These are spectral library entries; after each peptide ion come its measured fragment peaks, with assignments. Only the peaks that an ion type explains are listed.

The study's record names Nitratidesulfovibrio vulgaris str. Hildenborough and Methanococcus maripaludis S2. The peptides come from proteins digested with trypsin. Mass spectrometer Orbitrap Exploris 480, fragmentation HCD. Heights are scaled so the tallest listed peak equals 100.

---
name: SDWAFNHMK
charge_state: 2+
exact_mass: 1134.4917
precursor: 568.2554
mzs: [110.071,120.081,129.102,130.086,147.113,159.092,175.072,203.067,278.153,389.147,399.179,415.214,458.710,467.226,659.298,676.326,730.334,747.363,933.444]
intensities: [12,17,34,8,18,100,14,13,9,15,10,15,23,13,9,48,10,74,24]
ion: ["imm. H","imm. F","y1-H2O","y1-NH3","y1","imm. W","a2","b2","y2","b3","internal FNH","y3","y7-NH3^2","y7^2","y5-NH3","y5","y6-NH3","y6","y7"]
Posterior probability: 0.99